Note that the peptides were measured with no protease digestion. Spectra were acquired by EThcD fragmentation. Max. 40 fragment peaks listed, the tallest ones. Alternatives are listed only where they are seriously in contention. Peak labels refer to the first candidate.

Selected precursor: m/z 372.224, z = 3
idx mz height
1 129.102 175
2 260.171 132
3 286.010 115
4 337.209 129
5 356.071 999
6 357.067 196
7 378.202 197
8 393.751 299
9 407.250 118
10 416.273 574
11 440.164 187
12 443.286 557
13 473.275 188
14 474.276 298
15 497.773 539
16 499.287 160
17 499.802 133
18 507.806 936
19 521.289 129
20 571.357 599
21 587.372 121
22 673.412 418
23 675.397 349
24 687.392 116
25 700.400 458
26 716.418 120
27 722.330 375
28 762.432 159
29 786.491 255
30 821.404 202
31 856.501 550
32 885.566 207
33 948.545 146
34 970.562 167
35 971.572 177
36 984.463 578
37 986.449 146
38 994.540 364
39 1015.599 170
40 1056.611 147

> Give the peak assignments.
| m/z | ion |
|---|---|
| 260.171 | c2 |
| 337.209 | c5(2+) |
| 393.751 | c6(2+) |
| 416.273 | c3 |
| 443.286 | c7(2+) |
| 499.287 | b8(2+) |
| 507.806 | c8(2+) |
| 571.357 | z5 |
| 587.372 | y5 |
| 673.412 | c5 |
| 700.400 | z6 |
| 716.418 | y6 |
| 786.491 | c6 |
| 856.501 | z7 |
| 885.566 | c7 |

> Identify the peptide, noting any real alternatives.
KNREKIVEV
Reliability: secure

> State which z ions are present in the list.
z5, z6 and z7.